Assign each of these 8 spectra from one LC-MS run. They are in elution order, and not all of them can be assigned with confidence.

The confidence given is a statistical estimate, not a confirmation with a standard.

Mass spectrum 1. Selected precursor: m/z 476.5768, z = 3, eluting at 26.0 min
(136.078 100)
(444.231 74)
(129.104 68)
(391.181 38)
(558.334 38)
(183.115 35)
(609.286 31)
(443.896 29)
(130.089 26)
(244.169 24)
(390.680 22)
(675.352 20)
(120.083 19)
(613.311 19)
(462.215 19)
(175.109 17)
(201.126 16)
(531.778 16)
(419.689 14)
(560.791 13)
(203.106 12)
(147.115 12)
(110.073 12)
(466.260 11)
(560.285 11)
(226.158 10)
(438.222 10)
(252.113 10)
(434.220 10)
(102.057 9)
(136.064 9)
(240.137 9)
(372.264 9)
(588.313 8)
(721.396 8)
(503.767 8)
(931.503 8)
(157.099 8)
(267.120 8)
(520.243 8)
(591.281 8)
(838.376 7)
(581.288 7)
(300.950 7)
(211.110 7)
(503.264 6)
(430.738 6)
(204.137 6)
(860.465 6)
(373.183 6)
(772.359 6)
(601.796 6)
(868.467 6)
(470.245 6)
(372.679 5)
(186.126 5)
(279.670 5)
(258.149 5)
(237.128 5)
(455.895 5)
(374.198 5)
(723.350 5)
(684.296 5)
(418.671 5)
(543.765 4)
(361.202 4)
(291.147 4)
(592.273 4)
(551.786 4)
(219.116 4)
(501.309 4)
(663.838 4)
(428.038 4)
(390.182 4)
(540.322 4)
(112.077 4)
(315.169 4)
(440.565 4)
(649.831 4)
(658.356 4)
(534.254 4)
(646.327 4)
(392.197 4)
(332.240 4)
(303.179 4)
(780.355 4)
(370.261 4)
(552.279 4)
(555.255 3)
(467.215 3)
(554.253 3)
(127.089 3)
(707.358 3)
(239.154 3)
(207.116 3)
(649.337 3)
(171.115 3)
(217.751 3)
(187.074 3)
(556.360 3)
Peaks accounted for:
303.18	y2
588.31	y5
675.35	y6
860.47	y7
430.74	y7 2+
931.50	y8
466.26	y8 2+
531.78	y9 2+
613.31	y10 2+
663.84	y11 2+
203.11	b2
175.11	a2
102.06	immonium E
136.08	immonium Y
Suggested sequence: TTYMAK(cam)SGEVQR
Estimated confidence: moderate
Competing matches: n/a

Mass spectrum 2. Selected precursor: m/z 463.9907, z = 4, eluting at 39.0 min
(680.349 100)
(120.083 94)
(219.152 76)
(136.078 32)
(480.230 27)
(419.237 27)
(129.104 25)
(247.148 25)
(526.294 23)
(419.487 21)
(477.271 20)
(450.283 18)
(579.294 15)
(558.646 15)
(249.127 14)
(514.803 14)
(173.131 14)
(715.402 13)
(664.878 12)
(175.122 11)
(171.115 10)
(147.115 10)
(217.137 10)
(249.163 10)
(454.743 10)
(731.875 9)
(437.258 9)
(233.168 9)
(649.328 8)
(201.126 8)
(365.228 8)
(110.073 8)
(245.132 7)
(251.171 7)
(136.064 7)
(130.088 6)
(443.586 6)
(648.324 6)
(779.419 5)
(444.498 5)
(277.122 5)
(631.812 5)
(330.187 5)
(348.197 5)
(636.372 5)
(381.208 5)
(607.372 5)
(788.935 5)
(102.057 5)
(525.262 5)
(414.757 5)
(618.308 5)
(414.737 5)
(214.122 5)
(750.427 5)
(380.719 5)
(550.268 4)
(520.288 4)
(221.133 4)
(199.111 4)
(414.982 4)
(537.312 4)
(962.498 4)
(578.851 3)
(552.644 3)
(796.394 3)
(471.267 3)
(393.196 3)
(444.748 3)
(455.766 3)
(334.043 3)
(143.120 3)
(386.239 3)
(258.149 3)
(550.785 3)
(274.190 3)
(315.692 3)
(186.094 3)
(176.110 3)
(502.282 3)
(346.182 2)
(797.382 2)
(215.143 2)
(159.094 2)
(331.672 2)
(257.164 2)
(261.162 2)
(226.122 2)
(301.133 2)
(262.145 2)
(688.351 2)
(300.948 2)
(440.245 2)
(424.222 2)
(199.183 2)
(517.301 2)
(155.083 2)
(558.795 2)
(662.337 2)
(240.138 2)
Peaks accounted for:
147.12	y1
517.30	y4
380.72	y6 2+
962.50	y8
550.27	y9 2+
631.81	y10 2+
688.35	y11 2+
731.88	y12 2+
796.39	y13 2+
261.16	b2
129.10	y1-H2O
130.09	y1-NH3
257.16	y2-H2O
258.15	y2-NH3
480.23	b8-H2O 2+
233.17	a2
102.06	immonium E
110.07	immonium H
120.08	immonium F
136.08	immonium Y
Suggested sequence: IFESIYHSDDKEIQK via the M+1 peak
Estimated confidence: high
Competing matches: n/a
Elemental formula: C83H126N20O28; Calculated mass: 1850.9050 Da; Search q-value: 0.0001

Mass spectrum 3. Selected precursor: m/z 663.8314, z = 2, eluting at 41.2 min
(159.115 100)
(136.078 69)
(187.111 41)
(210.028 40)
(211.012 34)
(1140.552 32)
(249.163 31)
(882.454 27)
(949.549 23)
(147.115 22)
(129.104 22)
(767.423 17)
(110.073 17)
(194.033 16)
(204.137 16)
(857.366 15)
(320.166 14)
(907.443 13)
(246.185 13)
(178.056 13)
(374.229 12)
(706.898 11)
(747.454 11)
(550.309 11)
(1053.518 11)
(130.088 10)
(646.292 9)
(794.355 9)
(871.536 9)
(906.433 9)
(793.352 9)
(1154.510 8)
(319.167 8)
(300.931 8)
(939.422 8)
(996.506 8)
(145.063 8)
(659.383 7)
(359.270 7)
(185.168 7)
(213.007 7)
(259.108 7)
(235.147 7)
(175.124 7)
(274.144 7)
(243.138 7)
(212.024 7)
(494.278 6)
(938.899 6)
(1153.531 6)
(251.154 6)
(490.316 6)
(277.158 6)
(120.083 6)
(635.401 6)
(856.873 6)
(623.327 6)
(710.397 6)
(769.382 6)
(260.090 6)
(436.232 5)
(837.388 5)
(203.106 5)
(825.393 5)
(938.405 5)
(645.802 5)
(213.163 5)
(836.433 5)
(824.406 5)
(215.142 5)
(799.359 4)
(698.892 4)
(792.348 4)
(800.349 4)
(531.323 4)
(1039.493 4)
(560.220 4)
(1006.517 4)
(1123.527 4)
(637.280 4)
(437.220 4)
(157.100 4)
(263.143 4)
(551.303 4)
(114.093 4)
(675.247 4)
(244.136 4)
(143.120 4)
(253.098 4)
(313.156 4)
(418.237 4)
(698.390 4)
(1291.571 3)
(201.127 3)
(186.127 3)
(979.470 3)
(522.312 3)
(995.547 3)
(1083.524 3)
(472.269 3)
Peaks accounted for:
147.12	y1
246.19	y2
359.27	y3
490.32	y4
710.40	y6
767.42	y7
882.45	y8
996.51	y9
1053.52	y10
1140.55	y11
187.11	b2
274.14	b3
129.10	y1-H2O
130.09	y1-NH3
979.47	y9-NH3
1123.53	y11-NH3
313.16	b4-H2O
159.12	a2
259.11	internal SGN
136.08	immonium Y
Suggested sequence: SVSGNN(deam)GGYMIVK
Estimated confidence: very high
Competing matches: n/a
Elemental formula: C56H91N15O20S; Calculated mass: 1325.6286 Da; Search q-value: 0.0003

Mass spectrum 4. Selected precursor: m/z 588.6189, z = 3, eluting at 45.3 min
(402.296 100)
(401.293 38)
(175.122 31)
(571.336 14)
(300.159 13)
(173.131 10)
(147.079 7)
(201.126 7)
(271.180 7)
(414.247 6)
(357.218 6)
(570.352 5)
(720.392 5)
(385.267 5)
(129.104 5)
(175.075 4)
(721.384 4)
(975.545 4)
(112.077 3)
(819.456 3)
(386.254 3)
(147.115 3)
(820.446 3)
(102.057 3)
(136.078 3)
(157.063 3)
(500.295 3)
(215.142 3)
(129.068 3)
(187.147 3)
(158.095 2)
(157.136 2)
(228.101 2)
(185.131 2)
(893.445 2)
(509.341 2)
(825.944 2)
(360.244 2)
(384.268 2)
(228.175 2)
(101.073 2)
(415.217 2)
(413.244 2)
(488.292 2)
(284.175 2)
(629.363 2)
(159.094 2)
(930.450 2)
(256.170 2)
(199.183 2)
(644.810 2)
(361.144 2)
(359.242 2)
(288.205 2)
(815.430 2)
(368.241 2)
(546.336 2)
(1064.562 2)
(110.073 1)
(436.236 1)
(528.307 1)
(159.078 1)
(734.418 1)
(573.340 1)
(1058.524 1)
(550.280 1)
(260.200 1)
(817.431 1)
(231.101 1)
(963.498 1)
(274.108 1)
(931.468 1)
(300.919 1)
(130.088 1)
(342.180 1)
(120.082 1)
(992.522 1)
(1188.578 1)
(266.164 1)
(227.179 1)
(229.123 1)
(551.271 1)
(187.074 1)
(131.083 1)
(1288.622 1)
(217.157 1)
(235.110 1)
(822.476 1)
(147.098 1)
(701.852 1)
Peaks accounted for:
147.12	y1
284.18	y2
415.22	y3
528.31	y4
815.43	y6
1058.52	y8
1288.62	y10
644.81	y10 2+
175.08	b2
361.14	b4
129.10	y1-H2O
130.09	y1-NH3
266.16	y2-H2O
157.06	b2-H2O
228.10	b3-H2O
147.08	a2
101.07	immonium Q
102.06	immonium E
110.07	immonium H
159.09	immonium W
Suggested sequence: SSADITEQDWTLMHK via the M+2 peak
Estimated confidence: high
Competing matches: n/a
Elemental formula: C75H116N20O27S; Calculated mass: 1760.8039 Da; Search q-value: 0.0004

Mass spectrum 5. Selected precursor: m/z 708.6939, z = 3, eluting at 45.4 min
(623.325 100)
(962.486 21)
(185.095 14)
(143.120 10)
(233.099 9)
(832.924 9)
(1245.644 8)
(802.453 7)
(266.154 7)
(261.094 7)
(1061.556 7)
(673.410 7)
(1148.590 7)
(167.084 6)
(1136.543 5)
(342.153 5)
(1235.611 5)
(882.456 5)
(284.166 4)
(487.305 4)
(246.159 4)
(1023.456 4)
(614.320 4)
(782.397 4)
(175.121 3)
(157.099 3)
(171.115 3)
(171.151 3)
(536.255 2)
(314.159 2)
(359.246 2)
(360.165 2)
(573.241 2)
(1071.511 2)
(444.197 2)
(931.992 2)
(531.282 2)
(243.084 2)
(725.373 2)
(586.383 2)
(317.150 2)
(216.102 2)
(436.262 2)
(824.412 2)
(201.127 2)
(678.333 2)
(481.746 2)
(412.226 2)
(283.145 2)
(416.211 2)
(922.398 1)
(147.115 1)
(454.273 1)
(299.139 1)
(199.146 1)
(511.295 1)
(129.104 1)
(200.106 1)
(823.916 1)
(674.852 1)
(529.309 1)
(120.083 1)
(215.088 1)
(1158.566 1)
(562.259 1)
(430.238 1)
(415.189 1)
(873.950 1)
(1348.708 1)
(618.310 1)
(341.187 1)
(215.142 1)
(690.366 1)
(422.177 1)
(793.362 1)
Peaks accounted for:
147.12	y1
422.18	y3
678.33	y5
793.36	y6
922.40	y7
1023.46	y8
1136.54	y9
1235.61	y10
618.31	y10 2+
1348.71	y11
674.85	y11 2+
725.37	y12 2+
782.40	y13 2+
832.92	y14 2+
882.46	y15 2+
931.99	y16 2+
261.09	b2
360.17	b3
129.10	y1-H2O
823.92	y14-H2O 2+
824.41	y14-NH3 2+
873.95	y15-NH3 2+
243.08	b2-H2O
342.15	b3-H2O
233.10	a2
299.14	internal TNT-H2O
317.15	internal TNT
430.24	internal TNTI
Suggested sequence: EMVVTNTIVLTEDKQC(cam)DK via the M+1 peak
Estimated confidence: very high
Competing matches: n/a
Elemental formula: C88H151N23O33S2; Calculated mass: 2122.0286 Da; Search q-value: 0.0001

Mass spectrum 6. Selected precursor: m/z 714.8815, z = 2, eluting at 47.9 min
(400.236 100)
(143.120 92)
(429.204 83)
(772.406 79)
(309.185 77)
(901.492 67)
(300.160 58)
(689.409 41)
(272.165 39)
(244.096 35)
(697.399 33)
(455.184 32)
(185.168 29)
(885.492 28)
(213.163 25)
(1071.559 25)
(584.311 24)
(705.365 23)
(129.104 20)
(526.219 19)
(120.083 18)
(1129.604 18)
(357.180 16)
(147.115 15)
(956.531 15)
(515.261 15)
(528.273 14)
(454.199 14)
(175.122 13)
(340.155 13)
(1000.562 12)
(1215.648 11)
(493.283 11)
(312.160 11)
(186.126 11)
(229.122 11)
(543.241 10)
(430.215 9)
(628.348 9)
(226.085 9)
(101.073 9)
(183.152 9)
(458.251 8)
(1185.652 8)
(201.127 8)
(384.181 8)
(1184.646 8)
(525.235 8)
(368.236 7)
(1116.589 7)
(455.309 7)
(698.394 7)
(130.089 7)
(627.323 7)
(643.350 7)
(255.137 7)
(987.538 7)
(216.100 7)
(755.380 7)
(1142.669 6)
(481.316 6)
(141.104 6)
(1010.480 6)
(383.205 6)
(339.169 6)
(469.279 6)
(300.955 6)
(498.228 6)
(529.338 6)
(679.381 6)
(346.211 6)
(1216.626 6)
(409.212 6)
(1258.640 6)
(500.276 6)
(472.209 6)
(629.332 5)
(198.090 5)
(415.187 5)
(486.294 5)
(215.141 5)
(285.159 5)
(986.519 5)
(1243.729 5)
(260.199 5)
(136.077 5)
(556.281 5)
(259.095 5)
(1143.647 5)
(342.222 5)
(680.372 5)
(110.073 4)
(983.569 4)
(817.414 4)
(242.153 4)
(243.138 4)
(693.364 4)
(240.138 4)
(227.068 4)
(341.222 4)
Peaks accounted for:
147.12	y1
346.21	y3
493.28	y4
689.41	y6
901.49	y8
1000.56	y9
1129.60	y10
1258.64	y11
300.16	b2
429.20	b3
528.27	b4
129.10	y1-H2O
130.09	y1-NH3
143.12	a1
272.17	a2
500.28	a4
312.16	internal VPD
409.21	internal VPDP
556.28	internal PDPVF
627.32	internal PDPVFA
101.07	immonium Q
120.08	immonium F
Suggested sequence: (cam)-IEEVPDPVFAQK
Estimated confidence: moderate
Competing matches: n/a

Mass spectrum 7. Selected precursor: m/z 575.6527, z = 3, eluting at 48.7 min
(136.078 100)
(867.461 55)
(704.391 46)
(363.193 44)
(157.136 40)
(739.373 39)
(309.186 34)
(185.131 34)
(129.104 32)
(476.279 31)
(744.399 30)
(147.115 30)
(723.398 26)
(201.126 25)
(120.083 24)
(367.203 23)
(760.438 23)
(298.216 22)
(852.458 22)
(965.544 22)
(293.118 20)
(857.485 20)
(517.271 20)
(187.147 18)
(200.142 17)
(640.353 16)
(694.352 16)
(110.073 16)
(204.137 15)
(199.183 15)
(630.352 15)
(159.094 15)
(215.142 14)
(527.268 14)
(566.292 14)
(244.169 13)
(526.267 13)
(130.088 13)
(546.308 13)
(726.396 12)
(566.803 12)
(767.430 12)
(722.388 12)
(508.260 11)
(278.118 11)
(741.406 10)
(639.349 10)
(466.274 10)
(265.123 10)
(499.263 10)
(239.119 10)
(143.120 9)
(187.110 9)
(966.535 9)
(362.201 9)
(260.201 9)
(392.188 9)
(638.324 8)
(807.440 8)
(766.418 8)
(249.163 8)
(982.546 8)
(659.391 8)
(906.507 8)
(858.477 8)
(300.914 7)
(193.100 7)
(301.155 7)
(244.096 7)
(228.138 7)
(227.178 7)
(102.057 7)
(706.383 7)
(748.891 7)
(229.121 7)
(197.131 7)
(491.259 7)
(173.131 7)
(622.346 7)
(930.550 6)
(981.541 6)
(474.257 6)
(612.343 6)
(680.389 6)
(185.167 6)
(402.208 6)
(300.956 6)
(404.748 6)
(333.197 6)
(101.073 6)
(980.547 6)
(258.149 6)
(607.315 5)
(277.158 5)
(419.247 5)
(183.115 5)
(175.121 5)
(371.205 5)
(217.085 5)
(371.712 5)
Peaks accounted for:
147.12	y1
363.19	y3
476.28	y4
704.39	y6
867.46	y7
980.55	y8
228.14	b2
744.40	b7
857.49	b8
129.10	y1-H2O
130.09	y1-NH3
258.15	y2-H2O
726.40	b7-H2O
566.29	b10-H2O 2+
200.14	a2
392.19	internal YEV
102.06	immonium E
136.08	immonium Y
Suggested sequence: NIKETSALYEVISEK via the M+1 peak
Estimated confidence: very high
Competing matches: n/a
Elemental formula: C76H126N18O27; Calculated mass: 1722.9040 Da; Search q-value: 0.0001

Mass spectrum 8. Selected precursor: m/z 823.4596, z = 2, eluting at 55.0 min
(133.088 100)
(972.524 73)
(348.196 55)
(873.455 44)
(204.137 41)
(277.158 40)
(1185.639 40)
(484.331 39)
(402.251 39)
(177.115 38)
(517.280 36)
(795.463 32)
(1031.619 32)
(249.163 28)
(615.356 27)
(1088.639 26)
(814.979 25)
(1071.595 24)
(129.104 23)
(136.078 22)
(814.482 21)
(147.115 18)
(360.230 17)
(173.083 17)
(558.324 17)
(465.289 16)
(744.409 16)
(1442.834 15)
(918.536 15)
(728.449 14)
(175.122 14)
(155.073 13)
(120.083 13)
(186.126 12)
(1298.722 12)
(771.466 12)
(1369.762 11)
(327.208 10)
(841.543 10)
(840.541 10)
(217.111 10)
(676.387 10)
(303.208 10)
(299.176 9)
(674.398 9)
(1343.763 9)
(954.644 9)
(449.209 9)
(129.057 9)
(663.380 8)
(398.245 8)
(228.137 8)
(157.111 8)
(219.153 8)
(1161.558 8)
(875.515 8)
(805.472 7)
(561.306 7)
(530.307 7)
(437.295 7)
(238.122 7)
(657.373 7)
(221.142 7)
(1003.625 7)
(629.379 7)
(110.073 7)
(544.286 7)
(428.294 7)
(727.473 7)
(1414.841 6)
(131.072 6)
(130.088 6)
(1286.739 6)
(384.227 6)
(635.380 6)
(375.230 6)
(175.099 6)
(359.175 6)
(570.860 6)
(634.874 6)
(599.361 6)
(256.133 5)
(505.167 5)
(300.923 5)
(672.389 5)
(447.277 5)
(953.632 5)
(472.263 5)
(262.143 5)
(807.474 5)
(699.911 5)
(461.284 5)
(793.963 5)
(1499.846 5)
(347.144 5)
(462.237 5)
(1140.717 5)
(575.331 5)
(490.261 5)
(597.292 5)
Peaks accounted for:
175.12	y1
402.25	y4
517.28	y5
744.41	y7
873.46	y8
972.52	y9
1071.60	y10
1185.64	y11
1298.72	y12
1369.76	y13
277.16	b2
348.20	b3
461.28	b4
575.33	b5
674.40	b6
157.11	y1-H2O
657.37	b6-NH3
249.16	a2
228.14	internal GGL
299.18	internal ALN
327.21	internal LNV
398.25	internal ALNV
136.08	immonium Y
Suggested sequence: LYALNVVEQVN(deam)GGLR
Estimated confidence: very high
Competing matches: n/a
Elemental formula: C73H120N20O23; Calculated mass: 1644.8835 Da; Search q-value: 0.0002

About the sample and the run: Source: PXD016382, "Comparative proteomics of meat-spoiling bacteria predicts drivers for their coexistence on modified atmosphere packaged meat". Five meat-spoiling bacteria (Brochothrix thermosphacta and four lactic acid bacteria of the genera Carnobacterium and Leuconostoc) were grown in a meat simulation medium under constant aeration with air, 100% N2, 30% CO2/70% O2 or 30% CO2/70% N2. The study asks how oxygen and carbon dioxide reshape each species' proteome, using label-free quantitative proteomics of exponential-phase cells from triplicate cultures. Sample details: material: bacterial cells; medium: meat simulation medium; time: exponential growth phase. Enzyme used for proteolysis: trypsin. These are HCD spectra acquired on Q Exactive HF-X.